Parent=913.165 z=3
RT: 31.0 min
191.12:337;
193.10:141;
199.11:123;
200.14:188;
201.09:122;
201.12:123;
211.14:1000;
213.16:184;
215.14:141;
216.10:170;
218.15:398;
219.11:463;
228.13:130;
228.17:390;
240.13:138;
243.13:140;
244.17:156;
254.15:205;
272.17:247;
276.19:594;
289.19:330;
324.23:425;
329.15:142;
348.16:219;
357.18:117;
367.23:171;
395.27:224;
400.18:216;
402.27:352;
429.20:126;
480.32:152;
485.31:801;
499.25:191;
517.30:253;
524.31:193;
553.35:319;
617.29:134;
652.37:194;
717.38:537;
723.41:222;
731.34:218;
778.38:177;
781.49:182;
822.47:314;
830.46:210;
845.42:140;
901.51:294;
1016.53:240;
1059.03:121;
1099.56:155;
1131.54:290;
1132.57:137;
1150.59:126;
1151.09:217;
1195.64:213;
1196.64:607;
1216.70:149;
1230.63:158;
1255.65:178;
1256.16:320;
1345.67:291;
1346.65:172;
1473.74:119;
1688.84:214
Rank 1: VKPLLAEQAVSQKDVDDAIAEDLAAK
ID confidence: confident
Theoretical neutral mass: 2736.4545 Da
Backbone bonds with an ion: 15 of 25
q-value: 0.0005
Protein: RND efflux system, membrane fusion protein (NITMOv2_0024, A0A0K2G6A9)
Neutral mass: 2736.473 Da
Fragment annotation: 200.14 y2-18, 201.12 y2-17, 211.14 b2-17, 218.15 y2, 228.17 b2, 289.19 y3, 324.23 int. PLL, 329.15 int. AEQ, 367.23 b7-18^2, 395.27 int. PLLA, 400.18 int. AEQA, 402.27 y4, 429.20 int. IAED, 517.30 y5, 524.31 int. PLLAE, 652.37 int. PLLAEQ, 717.38 y7, 830.46 y8, 901.51 y9, 1016.53 y10, 1131.54 y11, 1150.59 y22^2, 1151.09 y22^2 M+1, 1230.63 y12, 1255.65 y24^2, 1256.16 y24^2 M+1, 1345.67 y13, 1473.74 y14, 1688.84 y16

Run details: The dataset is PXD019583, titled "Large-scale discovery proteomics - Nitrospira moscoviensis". The sample is from Nitrospira moscoviensis. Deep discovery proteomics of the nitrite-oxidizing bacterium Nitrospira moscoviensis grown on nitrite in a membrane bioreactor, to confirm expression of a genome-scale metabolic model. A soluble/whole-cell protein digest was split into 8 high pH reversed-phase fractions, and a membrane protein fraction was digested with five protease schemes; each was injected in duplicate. The sample: strain: M-1; genome: NZ_CP011801.1; material: cells; medium: NOB mineral salts medium with nitrite; setting: membrane bioreactor, steady state; extract: membrane protein fraction (DDM solubilised). For digestion, trypsin was used. MS used: Q Exactive.